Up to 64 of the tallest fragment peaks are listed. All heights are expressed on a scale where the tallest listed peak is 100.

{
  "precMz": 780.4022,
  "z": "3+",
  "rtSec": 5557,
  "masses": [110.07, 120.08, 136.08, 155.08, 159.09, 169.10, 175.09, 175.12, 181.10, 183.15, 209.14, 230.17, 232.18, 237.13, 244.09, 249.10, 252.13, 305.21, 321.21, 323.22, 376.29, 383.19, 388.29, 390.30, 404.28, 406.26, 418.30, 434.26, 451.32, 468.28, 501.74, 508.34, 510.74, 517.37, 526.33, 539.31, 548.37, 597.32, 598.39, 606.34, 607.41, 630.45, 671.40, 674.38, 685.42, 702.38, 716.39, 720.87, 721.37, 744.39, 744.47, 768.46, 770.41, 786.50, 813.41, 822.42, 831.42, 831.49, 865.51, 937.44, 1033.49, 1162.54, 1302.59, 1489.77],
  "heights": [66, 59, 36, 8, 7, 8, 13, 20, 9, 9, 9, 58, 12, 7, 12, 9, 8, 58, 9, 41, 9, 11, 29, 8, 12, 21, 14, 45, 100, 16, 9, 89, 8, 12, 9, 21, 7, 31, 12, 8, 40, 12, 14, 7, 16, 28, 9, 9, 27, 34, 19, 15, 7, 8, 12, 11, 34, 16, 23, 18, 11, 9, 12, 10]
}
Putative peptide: (+304.21)-EYFSW(+15.99)EGTFQHVGK(+304.21) (90%)
Modified residues: a TMTpro tag on the N-terminus, oxidation on W5 and a TMTpro tag on K14 | Calculated mass: 2338.1879 Da | Mass error: -1.3 ppm | Intensity explained: 53% | Protein's organism: Mus musculus | Neutral mass: 2338.185 Da | Order taken from the database: G7-Q10
Annotated peaks: 451.32 y1, 508.34 y2, 607.41 y3, 744.47 y4, 434.26 b1, 597.32 b2, 744.39 b3, 831.42 b4, 1033.49 b5, 1162.54 b6, 813.41 b4-H2O, 1302.59 b8-H2O, 406.26 a1, 716.39 a3, 209.14 internal-HV-CO, 237.13 internal-HV, 110.07 imm(H), 120.08 imm(F), 136.08 imm(Y), 159.09 imm(W), 305.21 intact tag

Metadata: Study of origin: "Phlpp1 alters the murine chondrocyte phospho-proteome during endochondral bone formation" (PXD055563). The sample material stems from Mus musculus. Sample conditions: material: chondrocytes; extract: total protein (unenriched); fraction: 09. Digested with trypsin. The measurements were made on Orbitrap Fusion Lumos.